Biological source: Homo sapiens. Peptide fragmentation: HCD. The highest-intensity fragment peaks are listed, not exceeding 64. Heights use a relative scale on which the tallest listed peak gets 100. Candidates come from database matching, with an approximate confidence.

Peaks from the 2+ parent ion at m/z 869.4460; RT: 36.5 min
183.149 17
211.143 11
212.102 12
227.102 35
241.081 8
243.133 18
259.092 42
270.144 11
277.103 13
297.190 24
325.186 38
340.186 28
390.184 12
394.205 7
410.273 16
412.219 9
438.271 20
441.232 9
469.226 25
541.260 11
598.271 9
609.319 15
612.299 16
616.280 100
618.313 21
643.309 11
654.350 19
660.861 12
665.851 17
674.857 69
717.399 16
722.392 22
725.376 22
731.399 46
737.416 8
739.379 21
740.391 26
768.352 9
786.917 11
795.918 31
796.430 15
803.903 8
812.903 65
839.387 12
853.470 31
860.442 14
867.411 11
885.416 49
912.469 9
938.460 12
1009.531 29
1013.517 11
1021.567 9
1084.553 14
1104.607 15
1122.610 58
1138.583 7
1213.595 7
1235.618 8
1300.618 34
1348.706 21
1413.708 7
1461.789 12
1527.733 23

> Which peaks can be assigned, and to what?
277.10 -> y2, 390.18 -> y3, 616.28 -> y5, 885.42 -> y8, 1013.52 -> y9, 1084.55 -> y10, 1213.60 -> y11, 1300.62 -> y12, 1413.71 -> y13, 1527.73 -> y15, 812.90 -> y16++, 211.14 -> b2, 325.19 -> b4, 438.27 -> b5, 654.35 -> b7, 725.38 -> b8, 853.47 -> b9, 1021.57 -> b11, 1122.61 -> b12, 1348.71 -> b14, 674.86 -> b14++, 1461.79 -> b15, 731.40 -> b15++, 795.92 -> b16++, 259.09 -> y2-H2O, 598.27 -> y5-H2O, 867.41 -> y8-H2O, 803.90 -> y16-H2O++, 1104.61 -> b12-H2O, 665.85 -> b14-H2O++, 722.39 -> b15-H2O++, 786.92 -> b16-H2O++, 183.15 -> a2, 297.19 -> a4, 410.27 -> a5, 860.44 -> precursor-H2O++, 212.10 -> internal PGG, 227.10 -> internal PE, 243.13 -> internal EI, 270.14 -> internal PAT, 340.19 -> internal PEI, 412.22 -> internal PGGLS, 441.23 -> internal TPEI, 469.23 -> internal PEIQ(deam), 541.26 -> internal PGGLSE, 609.32 -> internal PATPEI

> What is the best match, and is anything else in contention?
1. IPGGLSEAKPATPEIQ(deam)E (confidence 99%)

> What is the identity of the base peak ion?
Ion y5 is the peak at m/z 616.280: the last 5 residues (PEIQE), charge 1+.

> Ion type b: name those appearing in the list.
b2, b4, b5, b7, b8, b9, b11, b12, b14, b15 and b16.

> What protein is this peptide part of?
Cystatin-A (CSTA, P01040), residues 2 to 18.